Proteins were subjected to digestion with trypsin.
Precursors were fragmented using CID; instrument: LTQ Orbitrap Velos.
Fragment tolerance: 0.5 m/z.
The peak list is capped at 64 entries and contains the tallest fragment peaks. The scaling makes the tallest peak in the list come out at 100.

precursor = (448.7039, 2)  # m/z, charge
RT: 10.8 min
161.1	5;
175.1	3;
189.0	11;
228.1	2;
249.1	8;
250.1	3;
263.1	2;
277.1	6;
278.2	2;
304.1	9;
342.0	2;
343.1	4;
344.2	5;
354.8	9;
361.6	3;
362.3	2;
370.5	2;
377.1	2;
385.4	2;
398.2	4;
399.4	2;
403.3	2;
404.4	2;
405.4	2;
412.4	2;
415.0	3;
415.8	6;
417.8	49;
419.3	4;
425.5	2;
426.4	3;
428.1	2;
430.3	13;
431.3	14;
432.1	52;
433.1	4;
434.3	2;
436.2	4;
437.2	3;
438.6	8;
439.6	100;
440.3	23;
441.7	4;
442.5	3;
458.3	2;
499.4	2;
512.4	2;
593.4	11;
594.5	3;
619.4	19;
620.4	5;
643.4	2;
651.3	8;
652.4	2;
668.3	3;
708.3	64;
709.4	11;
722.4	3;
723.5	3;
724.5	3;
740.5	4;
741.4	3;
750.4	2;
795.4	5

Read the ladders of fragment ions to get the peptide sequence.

Neutral mass 895.393 Da (precursor m/z 448.7039, 2+).

y ions in order from the C-terminus, measured from water plus a proton (19.018):
y? 651.3: +632.3 = unidentified residues
y? 708.3: +57.0 = G
y? 795.4: +87.1 = S
Delta mass, final y ion to intact peptide (MH+): 101.0 = T

The b series is read from the N-terminus and starts from a proton (1.007):
b2 189.0: +188.0 = a gap that may be G + M, or S + T (this step gives no order)
b4 343.1: +154.1 = a gap that may be G + P (this step gives no order)
b5 458.3: +115.2 = D
b7 750.4: +292.1 = a gap that may be E + Y (this step gives no order)
Last b ion to whole peptide (MH+, less water): 128.0 = K/Q

Given the precursor mass, the b ion at 343.1 and the y ion at 651.3 break bonds that are 97.0 apart: P

Reading, N- to C-terminus: TSGPD<292.1>(K/Q) (unresolved stretches are given as masses).

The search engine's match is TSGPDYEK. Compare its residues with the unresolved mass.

YE accounts for the 292.1 gap (calc. 292.106).
Its calculated mass is 895.392 Da, and the precursor gives 895.393.

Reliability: 99%
Ion assignments: a(2) (161.1); b(2) (189.0); b(3)-H2O (228.1); b(4) (343.1); y(6)++ (354.8); parent-H2O++ (439.6); b(5) (458.3); y(5) (651.3); y(5) isotope (652.4); y(6) (708.3); y(6) isotope (709.4); b(7) (750.4); y(7) (795.4)